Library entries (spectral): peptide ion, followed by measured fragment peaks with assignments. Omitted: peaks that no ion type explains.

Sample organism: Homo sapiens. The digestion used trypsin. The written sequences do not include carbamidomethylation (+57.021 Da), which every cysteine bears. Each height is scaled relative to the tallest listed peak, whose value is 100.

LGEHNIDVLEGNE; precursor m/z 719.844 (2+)
130.051 5 y1-H2O+
148.061 17 y1+
172.072 15 int GN
215.140 4 int LE-CO
243.134 12 int LE
244.091 5 y2-H2O+
245.077 15 y2-NH3+
262.102 15 y2+
301.115 6 y3-H2O+
302.098 10 y3-NH3+
319.126 6 y3+
437.210 12 b4+
480.222 5 int HNID
551.262 21 b5+
636.348 4 a6+
647.316 5 b6-NH3+
663.297 5 y12++
664.345 22 b6+
761.367 7 b7-H2O+
762.350 10 b7-NH3+
779.369 55 b7+
850.443 16 a8+
860.429 11 b8-H2O+
861.419 11 b8-NH3+
878.437 100 b8+
974.490 7 b9-NH3+
991.522 47 b9+
1120.569 12 b10+
1177.581 13 b11+
Confidence: 0.99